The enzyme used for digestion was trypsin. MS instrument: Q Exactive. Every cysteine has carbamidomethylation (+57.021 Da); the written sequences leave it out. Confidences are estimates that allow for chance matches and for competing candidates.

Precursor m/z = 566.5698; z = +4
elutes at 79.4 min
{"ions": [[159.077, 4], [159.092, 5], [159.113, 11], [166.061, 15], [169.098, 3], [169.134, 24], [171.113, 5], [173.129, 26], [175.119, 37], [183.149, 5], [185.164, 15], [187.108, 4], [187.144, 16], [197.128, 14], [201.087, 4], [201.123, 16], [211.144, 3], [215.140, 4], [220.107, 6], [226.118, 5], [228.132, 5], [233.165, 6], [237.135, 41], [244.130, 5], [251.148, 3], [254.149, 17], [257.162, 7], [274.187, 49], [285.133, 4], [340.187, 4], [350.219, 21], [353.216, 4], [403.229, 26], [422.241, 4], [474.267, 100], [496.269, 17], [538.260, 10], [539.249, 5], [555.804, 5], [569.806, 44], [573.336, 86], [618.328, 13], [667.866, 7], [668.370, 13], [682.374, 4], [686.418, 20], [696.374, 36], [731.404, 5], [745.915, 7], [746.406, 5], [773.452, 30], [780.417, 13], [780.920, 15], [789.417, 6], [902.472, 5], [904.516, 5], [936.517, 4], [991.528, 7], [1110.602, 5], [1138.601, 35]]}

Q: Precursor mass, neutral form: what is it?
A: In daltons, 2262.250, from (m/z − 1.00728) × 4.

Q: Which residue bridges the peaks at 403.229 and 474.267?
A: A residue mass of 71.037, that of alanine (A), matches the observed gap of 71.038.

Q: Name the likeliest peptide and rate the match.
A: VHLLDREQFPVGVSLVAEVR [99%]

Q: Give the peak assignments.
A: {"internal-VS-28": 159.113, "internal-VS-18": 169.098, "internal-PV-28": 169.134, "internal-VA": 171.113, "internal-SL-28": 173.129, "y1": 175.119, "internal-VS": 187.108, "internal-PV": 197.128, "internal-AE": 201.087, "internal-SL": 201.123, "internal-GVS-18": 226.118, "b2": 237.135, "internal-GVS": 244.130, "internal-HL": 251.148, "internal-PVG": 254.149, "y2-17": 257.162, "y2": 274.187, "b3": 350.219, "internal-PVGV": 353.216, "y3": 403.229, "y4": 474.267, "b8^2+": 496.269, "b9^2+": 569.806, "y5": 573.336, "b10^2+": 618.328, "b11^2+": 667.866, "y6": 686.418, "b12^2+": 696.374, "b13^2+": 745.915, "y7": 773.452, "b14-18^2+": 780.417, "b14-17^2+": 780.920, "b14^2+": 789.417, "b8": 991.528, "a9": 1110.602, "b9": 1138.601}

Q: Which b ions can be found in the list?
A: b2, b3, b8, b9, b10, b11, b12, b13 and b14.

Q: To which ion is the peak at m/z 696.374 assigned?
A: At m/z 696.374: b12^2+, corresponding to the first 12 residues (VHLLDREQFPVG), charge 2+.

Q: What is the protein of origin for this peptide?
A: OmpA domain protein (MXAN_2090, Q1DAK4), residues 157 to 176.

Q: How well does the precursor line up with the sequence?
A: Compared with the calculated m/z (566.5694), the error amounts to +0.7 ppm.